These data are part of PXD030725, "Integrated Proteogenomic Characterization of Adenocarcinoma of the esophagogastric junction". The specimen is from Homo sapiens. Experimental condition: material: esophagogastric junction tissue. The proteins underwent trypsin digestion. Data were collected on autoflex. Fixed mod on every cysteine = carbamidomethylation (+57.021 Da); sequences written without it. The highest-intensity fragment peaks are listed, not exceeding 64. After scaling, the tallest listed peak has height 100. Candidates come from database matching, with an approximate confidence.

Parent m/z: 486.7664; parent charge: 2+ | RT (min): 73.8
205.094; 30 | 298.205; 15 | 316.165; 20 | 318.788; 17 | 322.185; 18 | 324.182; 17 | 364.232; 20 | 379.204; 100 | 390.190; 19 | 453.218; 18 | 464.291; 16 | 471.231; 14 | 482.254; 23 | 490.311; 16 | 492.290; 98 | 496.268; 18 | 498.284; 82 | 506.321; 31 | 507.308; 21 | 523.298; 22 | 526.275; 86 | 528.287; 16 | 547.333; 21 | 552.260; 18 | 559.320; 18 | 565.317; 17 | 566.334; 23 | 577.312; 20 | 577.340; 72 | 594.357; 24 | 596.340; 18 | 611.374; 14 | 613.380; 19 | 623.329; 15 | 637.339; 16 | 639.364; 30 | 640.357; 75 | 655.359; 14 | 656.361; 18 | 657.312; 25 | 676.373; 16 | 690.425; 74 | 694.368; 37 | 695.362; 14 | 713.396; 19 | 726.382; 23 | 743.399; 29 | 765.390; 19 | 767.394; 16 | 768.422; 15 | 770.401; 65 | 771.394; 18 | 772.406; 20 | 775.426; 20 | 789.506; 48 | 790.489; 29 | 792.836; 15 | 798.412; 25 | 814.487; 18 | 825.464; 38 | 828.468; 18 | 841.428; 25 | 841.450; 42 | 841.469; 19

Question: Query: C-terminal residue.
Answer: That is leucine or isoleucine (L/I).

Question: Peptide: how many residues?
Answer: 9 residues.

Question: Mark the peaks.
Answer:
526.275 → b5
498.284 → a5
770.401 → b7
825.464 → y8
205.094 → b2
639.364 → b6
841.428 → b8
655.359 → y6

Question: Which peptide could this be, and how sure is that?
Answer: FGLAHLMAL (prob. 99%)